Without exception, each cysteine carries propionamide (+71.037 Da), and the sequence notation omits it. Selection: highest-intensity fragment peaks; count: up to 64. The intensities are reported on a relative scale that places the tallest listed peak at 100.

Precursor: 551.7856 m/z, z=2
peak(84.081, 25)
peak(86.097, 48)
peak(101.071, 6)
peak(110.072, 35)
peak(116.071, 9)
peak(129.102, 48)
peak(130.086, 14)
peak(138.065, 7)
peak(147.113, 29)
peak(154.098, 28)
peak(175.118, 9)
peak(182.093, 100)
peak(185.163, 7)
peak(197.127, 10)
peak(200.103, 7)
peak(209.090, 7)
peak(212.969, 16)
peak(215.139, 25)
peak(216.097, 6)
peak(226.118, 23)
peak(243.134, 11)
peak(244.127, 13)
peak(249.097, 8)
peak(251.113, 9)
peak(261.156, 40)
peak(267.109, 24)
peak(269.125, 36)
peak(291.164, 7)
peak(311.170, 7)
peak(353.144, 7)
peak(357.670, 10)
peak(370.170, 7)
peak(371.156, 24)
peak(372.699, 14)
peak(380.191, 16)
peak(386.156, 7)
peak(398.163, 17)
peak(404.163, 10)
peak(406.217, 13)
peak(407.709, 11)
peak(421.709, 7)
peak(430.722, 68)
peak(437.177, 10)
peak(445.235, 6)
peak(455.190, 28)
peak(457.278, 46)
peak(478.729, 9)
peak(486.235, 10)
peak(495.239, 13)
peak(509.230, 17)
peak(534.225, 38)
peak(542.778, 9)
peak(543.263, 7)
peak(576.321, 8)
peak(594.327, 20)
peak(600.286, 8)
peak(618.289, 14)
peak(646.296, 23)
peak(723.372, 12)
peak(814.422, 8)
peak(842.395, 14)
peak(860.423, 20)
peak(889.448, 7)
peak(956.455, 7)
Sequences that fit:
1. IEHEHPVNK: 99%
Mods: none
Precursor error: -0.1 ppm
Share of listed intensity explained: 57%
Species: Bos taurus
Peptide ends: one end was not made by the enzyme
Order not fixed by the main ion series: P6-V7
Fragment assignments: 147.113: y1, 261.156: y2, 457.278: y4, 594.327: y5, 723.372: y6, 860.423: y7, 430.722: y7++, 495.239: y8++, 243.134: b2, 380.191: b3, 509.230: b4, 646.296: b5, 842.395: b7, 421.709: b7++, 956.455: b8, 478.729: b8++, 129.102: y1-H2O, 130.086: y1-NH3, 244.127: y2-NH3, 486.235: y8-H2O++, 215.139: a2, 814.422: a7, 542.778: precursor-H2O++, 543.263: precursor-NH3++, 197.127: internal PV, 249.097: internal EH-H2O, 267.109: internal EH, 311.170: internal PVN, 386.156: internal HEH-H2O, 404.163: internal HEH, 84.081: immonium K-NH3, 86.097: immonium L/I, 110.072: immonium H

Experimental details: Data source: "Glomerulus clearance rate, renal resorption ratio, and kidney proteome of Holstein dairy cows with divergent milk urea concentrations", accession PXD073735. The biological source of the sample is Bos taurus. Recorded for this sample: strain: German Holstein; material: kidney cortex and medulla; medium: total mixed ration, 15% crude protein. The protease used was trypsin. The instrument in this experiment was Q Exactive HF.